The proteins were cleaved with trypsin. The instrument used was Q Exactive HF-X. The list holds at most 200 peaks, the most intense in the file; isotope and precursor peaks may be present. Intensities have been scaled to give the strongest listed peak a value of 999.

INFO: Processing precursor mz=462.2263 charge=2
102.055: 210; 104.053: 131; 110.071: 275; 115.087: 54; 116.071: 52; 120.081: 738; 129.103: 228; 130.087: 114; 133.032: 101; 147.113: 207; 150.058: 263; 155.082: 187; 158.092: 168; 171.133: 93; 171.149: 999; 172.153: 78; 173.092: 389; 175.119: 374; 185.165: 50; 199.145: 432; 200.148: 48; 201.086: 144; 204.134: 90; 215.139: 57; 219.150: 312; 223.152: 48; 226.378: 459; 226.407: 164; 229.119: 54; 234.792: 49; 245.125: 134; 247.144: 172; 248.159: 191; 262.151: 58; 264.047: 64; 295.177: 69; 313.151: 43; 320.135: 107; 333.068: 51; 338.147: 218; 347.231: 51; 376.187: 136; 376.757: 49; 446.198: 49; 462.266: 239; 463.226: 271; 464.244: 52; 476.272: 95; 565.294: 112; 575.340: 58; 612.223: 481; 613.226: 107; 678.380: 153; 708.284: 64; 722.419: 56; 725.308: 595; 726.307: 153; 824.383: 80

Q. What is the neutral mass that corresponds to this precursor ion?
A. The neutral mass is 922.438 Da, from (m/z − 1.00728) × 2.

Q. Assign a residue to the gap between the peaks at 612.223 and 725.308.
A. The peaks are 113.085 apart, matching leucine or isoleucine (L/I) with residue mass 113.084.

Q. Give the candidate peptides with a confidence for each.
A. {"VVLC[Methylthio]GGSSR": "near certain, 99%"}

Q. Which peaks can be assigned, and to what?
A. 158.092 y1-NH3+, 171.149 a2+, 172.153 a2+ isotope, 175.119 y1+, 199.145 b2+, 200.148 b2+ isotope, 245.125 y2-NH3+, 262.151 y2+, 264.047 C[Methylthio]GG internal, 446.198 y5-NH3+, 612.223 y6+, 613.226 y6+ isotope, 708.284 y7-NH3+, 725.308 y7+, 726.307 y7+ isotope, 824.383 y8+

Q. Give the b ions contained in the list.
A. b2.

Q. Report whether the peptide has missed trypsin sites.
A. The peptide contains none.